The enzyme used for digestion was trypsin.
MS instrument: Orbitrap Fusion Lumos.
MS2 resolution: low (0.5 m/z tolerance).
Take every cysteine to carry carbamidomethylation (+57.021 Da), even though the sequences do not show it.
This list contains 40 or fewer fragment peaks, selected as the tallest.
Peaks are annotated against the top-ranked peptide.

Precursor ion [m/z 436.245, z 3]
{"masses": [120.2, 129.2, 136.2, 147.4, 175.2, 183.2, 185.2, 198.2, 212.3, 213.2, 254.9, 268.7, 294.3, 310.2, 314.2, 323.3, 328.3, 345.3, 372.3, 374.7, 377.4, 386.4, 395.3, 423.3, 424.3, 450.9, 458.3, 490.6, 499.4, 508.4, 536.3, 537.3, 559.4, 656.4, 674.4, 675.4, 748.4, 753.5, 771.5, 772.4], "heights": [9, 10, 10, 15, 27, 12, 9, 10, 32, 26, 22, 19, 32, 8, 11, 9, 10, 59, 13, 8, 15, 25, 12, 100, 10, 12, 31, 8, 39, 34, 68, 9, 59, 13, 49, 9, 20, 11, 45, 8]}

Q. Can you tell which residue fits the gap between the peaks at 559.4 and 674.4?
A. That is a gap of 115.0, so it matches aspartate (D) (residue mass 115.0).

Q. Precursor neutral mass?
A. 1305.713 Da; that is (m/z − 1.00728) times 3.

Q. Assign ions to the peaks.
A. 129.2 a1, 175.2 y1, 212.3 b3++ or b5+++, 268.7 b4++, 294.3 b2, 328.3 y3-NH3, 345.3 y3, 374.7 b6++, 377.4 y7-H2O++, 386.4 y7++, 395.3 a3, 423.3 b3, 424.3 b3 isotope, 458.3 y4, 508.4 a4, 536.3 b4, 537.3 b4 isotope, 559.4 y5, 656.4 y6-H2O, 674.4 y6, 675.4 y6 isotope, 748.4 b6, 771.5 y7, 772.4 y7 isotope

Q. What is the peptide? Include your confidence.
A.
- RHELPDTLGLR 0.99

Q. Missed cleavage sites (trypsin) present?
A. 1 left uncut: after R1.

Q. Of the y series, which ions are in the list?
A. y1, y3, y4, y5, y6 and y7.

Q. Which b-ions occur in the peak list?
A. b2, b3, b4 and b6.

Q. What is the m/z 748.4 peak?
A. Assignment for m/z 748.4: b6, i.e. the first 6 residues (RHELPD), charge 1+.